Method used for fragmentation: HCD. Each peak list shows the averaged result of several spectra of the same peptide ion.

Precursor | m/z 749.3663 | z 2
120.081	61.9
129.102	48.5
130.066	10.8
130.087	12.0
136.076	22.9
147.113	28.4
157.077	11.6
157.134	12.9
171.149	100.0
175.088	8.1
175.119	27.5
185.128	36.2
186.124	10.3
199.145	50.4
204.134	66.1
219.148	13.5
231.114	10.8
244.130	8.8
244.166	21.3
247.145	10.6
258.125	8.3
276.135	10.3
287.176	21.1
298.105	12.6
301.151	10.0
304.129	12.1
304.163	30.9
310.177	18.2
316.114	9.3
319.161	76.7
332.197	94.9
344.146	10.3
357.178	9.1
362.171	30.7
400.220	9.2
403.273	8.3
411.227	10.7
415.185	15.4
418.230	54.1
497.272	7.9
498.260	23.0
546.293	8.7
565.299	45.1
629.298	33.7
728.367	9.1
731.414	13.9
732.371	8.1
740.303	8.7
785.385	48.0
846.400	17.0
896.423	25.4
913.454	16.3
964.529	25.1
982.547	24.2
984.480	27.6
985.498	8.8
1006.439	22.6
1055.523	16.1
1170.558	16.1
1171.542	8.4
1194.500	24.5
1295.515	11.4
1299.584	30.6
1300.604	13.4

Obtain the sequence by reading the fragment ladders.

A precursor at m/z 749.3663 with charge 2+ means a neutral mass of 1496.718 Da.

y series, read from the C-terminus, beginning at water plus a proton (19.018):
y1 147.113: +128.095 = K
y2 310.177: +163.064 = Y
y3 411.227: +101.050 = T
y4 498.260: +87.033 = S
y5 629.298: +131.038 = M
y6 728.367: +99.069 = V
y7 785.385: +57.018 = G
y8 913.454: +128.069 = Q
y9 984.480: +71.026 = A
y10 1055.523: +71.043 = A
y11 1170.558: +115.035 = D
y12 1299.584: +129.026 = E
Going from the last y ion to the whole peptide (MH+): 198.14 = perhaps V + V

From these steps alone: <198.14>EDAAQGVMSTYK.

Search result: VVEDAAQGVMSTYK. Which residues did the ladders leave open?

Gap 198.14 -> VV (198.137)
The peptide's calculated mass is 1496.718 Da.

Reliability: confident, 99%
Matched peaks:
m/z 129.10: y1-18
m/z 130.09: y1-17
m/z 136.08: immonium Y
m/z 147.11: y1
m/z 171.15: a2
m/z 199.15: b2
m/z 298.11: internal-EDA-18
m/z 310.18: y2
m/z 316.11: internal-EDA
m/z 344.15: internal-VED
m/z 411.23: y3
m/z 415.19: internal-VEDA
m/z 498.26: y4
m/z 629.30: y5
m/z 728.37: y6
m/z 785.39: y7
m/z 896.42: y8-17
m/z 913.45: y8
m/z 984.48: y9
m/z 985.50: y9 isotope
m/z 1055.52: y10
m/z 1170.56: y11
m/z 1171.54: b12-17
m/z 1299.58: y12
m/z 1300.60: y12 isotope